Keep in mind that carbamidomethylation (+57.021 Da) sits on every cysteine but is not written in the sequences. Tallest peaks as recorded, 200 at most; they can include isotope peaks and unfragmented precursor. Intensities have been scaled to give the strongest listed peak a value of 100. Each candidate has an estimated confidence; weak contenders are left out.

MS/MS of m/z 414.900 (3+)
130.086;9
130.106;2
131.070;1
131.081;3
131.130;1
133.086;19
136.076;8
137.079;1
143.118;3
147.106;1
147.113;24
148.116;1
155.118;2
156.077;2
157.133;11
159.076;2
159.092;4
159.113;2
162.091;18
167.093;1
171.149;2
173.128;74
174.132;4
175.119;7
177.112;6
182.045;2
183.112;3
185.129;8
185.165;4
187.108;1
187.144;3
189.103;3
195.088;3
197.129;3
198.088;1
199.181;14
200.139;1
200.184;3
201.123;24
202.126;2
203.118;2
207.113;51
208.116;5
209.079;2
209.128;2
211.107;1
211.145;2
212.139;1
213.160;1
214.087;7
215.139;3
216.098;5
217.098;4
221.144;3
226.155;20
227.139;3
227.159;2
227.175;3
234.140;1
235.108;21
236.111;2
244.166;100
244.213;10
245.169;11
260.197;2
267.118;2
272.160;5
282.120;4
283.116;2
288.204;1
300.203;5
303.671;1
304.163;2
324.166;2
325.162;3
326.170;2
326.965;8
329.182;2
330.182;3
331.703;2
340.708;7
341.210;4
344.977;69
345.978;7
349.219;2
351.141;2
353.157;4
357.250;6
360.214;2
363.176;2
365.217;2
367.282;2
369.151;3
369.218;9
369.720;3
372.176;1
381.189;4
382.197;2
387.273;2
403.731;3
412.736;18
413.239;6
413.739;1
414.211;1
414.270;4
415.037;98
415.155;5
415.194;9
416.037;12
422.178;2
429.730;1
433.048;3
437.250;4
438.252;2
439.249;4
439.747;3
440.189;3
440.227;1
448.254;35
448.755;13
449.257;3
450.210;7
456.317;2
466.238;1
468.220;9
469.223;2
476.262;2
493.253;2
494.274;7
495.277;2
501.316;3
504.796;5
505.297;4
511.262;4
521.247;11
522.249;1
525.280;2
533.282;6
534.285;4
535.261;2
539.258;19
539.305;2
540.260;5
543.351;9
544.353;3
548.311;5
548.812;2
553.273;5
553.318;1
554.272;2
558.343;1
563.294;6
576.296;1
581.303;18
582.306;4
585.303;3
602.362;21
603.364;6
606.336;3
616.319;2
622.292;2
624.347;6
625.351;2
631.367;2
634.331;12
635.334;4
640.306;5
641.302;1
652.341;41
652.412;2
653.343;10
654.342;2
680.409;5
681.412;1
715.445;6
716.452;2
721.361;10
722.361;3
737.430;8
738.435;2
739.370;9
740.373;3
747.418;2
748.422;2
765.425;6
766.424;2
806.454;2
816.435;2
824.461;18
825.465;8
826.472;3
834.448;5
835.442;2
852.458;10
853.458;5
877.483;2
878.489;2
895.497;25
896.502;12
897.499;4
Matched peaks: 147.113 y1 +K | 244.166 y2 +P | 357.250 y3 +I | 456.317 y4 +V | 543.351 y5 +S | 680.409 y6 +H | 340.708 y6(2+) | 737.430 y7 +G | 369.218 y7(2+) | 824.461 y8 +S | 412.736 y8(2+) | 895.497 y9 +A | 448.254 y9(2+) | 504.796 y10(2+) +I | 548.311 y11(2+) +S | 235.108 b2 +FS | 130.086 y1-NH3 | 226.155 y2-H2O | 227.139 y2-NH3 | 331.703 y6-H2O(2+) | 360.214 y7-H2O(2+) | 806.454 y8-H2O | 403.731 y8-H2O(2+) | 877.483 y9-H2O | 439.249 y9-H2O(2+) | 539.305 y11-H2O(2+) | 217.098 b2-H2O | 330.182 b3-H2O | 207.113 a2 | 198.088 ASG-H2O internal | 216.098 ASG internal | 272.160 SIA internal | 282.120 SGH internal | 324.166 HSV internal | 329.182 IASG internal | 353.157 ASGH internal | 369.151 SGHS internal | 381.189 GHSV internal | 437.250 HSVI internal | 148.116 y1 13C | 208.116 a2 13C | 227.159 y2-H2O 13C | 236.111 b2 13C | 245.169 y2 13C | 341.210 y6(2+) 13C | 369.720 y7(2+) 13C | 413.239 y8(2+) 13C | 413.739 y8(2+) 13C2 | 438.252 HSVI internal 13C | 439.747 y9-H2O(2+) 13C | 448.755 y9(2+) 13C | 449.257 y9(2+) 13C2 | 505.297 y10(2+) 13C | 544.353 y5 13C | 548.812 y11(2+) 13C | 681.412 y6 13C | 738.435 y7 13C | 825.465 y8 13C | 826.472 y8 13C2 | 878.489 y9-H2O 13C | 896.502 y9 13C | 897.499 y9 13C2
Ranking:
  FSIASGHSVIPK (0.99)
Elemental formula: C57H91N15O16 | Matched intensity: 38% | Bonds covered: 11 of 11 | Order taken from the database: none

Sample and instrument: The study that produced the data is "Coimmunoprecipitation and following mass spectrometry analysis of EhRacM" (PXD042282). This sample is of Entamoeba histolytica HM-1:IMSS origin. Recorded for this sample: strain: HM-1:IMSS; material: trophozoites; genotype: HA-EhRacM overexpression; treatment: DSP crosslinking; medium: BIS medium; extract: anti-HA co-immunoprecipitation eluate. Peptides were generated by digestion with trypsin. The data come from Orbitrap Fusion Lumos.